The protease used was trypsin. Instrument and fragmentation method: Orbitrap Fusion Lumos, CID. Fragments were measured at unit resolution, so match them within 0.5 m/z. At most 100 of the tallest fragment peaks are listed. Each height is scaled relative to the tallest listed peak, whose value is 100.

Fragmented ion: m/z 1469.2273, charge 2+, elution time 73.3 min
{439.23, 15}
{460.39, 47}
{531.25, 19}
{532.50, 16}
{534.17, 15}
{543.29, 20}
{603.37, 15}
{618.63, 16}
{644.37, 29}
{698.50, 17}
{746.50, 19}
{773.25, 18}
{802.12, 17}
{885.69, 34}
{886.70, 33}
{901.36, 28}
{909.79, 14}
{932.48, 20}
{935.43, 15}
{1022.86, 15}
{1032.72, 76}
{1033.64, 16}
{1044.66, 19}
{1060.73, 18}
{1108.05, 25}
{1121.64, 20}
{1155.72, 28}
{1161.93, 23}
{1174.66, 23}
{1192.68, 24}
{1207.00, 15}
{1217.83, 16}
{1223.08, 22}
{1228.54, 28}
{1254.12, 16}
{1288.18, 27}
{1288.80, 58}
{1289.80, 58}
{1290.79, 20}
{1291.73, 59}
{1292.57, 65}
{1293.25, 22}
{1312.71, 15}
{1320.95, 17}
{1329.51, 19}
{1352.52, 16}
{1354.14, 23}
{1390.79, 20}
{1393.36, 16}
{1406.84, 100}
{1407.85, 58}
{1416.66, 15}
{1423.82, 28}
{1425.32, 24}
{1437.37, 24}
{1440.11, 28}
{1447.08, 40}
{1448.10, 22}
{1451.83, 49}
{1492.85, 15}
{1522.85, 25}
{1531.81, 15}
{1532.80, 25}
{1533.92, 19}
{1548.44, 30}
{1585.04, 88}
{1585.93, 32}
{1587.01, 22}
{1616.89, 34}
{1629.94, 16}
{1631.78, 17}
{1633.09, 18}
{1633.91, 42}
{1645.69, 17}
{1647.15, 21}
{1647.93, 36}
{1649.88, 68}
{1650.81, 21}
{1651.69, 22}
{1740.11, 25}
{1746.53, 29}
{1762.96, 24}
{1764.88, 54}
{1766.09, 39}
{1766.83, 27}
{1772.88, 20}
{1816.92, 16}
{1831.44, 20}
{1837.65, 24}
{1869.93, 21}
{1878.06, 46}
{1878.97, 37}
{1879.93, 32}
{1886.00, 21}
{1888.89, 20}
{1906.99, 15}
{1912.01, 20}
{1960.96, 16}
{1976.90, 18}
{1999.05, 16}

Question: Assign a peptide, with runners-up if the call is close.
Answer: AIGELFDEGKLDQDDC(+57.02)VFLQLATPSR
Confidence: 99%

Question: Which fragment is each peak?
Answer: y4 (460.39), y6 (644.37), y8 (885.69), y9 (1032.72), y11 (1291.73), y12 (1406.84), y14 (1649.88), y15 (1764.88), y16 (1878.06), b7 (746.50), b9 (932.48), b10 (1060.73), b12 (1288.80), b14 (1531.81), b11-H2O (1155.72), b15-NH3 (1629.94), b17-NH3 (1888.89), y9 iso1 (1033.64), b12 iso1 (1289.80), y12 iso1 (1407.85), y14 iso1 (1650.81), y16 iso1 (1878.97)

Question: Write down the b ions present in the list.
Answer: b7, b9, b10, b12 and b14.

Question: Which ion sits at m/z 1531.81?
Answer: Peak at m/z 1531.81, assigned b14: the first 14 residues (AIGELFDEGKLDQD), charge 1+.

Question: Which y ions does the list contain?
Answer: y4, y6, y8, y9, y11, y12, y14, y15 and y16.

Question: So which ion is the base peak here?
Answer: mz=1406.84; ion=y12; description=the last 12 residues (DCVFLQLATPSR), charge 1+